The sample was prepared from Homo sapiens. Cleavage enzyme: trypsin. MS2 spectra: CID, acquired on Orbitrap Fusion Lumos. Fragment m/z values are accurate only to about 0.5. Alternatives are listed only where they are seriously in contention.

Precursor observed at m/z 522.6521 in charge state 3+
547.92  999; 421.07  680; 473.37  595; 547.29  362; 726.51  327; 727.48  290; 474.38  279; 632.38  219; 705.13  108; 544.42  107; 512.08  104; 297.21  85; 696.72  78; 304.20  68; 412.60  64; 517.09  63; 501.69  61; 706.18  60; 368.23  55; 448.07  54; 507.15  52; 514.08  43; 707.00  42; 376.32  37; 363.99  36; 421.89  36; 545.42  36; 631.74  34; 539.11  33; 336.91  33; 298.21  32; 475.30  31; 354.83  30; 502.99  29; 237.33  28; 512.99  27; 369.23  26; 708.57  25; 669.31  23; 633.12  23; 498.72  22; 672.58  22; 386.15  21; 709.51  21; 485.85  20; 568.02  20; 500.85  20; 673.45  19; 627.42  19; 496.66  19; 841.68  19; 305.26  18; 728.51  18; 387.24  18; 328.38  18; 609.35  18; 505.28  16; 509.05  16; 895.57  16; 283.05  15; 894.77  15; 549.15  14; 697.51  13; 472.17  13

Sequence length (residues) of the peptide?
Peptide length = 12 residues.

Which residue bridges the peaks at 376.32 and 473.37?
Spacing 97.05 -> proline (P), residue mass 97.05.

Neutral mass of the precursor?
The neutral mass is 1564.934 Da, from (m/z − 1.00728) × 3.

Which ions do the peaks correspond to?
376.32: y(1) +K(tmt)
473.37: y(2) +P
544.42: y(3) +A
672.58: y(4) +Q
421.07: y(6)^2 +PA
514.08: y(8)^2 +SV
726.51: b(6)
512.08: b(9)^2 +PAQ
547.29: b(10)^2 +A
545.42: y(3)+i

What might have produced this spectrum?
(tmt)-AAPASVPAQAPK(tmt) 0.99

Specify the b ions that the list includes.
b6, b9 and b10.

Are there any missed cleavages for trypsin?
Zero.

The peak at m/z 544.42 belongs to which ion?
Peak m/z 544.42 -> y(3): the last 3 residues (APK), charge 1+.

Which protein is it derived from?
Large ribosomal subunit protein eL29 (RPL29, P47914), residues 138 to 149.